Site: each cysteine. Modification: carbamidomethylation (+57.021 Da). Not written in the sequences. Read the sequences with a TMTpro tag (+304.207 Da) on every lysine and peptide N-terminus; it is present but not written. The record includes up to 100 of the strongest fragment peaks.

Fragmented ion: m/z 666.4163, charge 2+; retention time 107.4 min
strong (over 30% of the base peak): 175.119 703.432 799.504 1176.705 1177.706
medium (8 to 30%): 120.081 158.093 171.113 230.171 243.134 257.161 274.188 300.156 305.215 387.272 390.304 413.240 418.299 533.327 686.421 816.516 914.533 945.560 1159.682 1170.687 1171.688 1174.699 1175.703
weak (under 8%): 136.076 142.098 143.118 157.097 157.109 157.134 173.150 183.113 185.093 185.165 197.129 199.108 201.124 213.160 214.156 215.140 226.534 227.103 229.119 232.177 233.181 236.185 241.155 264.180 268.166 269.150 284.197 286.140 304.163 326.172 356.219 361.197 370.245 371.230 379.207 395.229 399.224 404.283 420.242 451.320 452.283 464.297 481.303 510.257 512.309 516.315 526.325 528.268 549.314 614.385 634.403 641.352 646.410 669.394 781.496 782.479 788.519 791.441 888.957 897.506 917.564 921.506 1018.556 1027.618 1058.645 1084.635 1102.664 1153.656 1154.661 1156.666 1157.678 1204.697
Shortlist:
1) LDIGLELVR (0.99)
Mass error: +2.7 ppm | Bonds covered: 8 of 8 | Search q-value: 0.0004 | Organism: Rattus norvegicus | Neutral mass: 1330.818 Da | Order taken from the database: none
Peak labels: 143.118 -> IG-CO internal, 157.109 -> y1-H2O, 158.093 -> y1-NH3, 171.113 -> IG internal, 175.119 -> y1, 185.165 -> LV-CO internal, 201.124 -> DI-CO internal, 213.160 -> LV internal, 215.140 -> LE-CO internal, 229.119 -> DI internal, 243.134 -> LE internal, 257.161 -> y2-NH3, 274.188 -> y2, 284.197 -> IGL internal, 286.140 -> DIG internal, 300.156 -> GLE internal, 305.215 -> whole tag, 356.219 -> LEL internal, 370.245 -> y3-NH3, 387.272 -> y3, 390.304 -> a1, 399.224 -> DIGL internal, 413.240 -> IGLE internal, 418.299 -> b1, 516.315 -> y4, 533.327 -> b2, 646.410 -> b3, 669.394 -> y6-NH3, 686.421 -> y6, 703.432 -> b4, 781.496 -> y7-H2O, 782.479 -> y7-NH3, 788.519 -> a5, 799.504 -> y7, 816.516 -> b5, 897.506 -> y8-NH3, 914.533 -> y8, 917.564 -> a6, 945.560 -> b6, 1058.645 -> b7

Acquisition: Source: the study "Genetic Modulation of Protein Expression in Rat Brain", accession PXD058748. The sample analysed here came from Rattus norvegicus. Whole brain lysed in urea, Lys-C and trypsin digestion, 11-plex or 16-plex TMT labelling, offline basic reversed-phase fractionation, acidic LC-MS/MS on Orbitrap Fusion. The sample: material: whole brain. enzyme=trypsin. The fragmentation method was HCD, and the measurements were made on Orbitrap Fusion.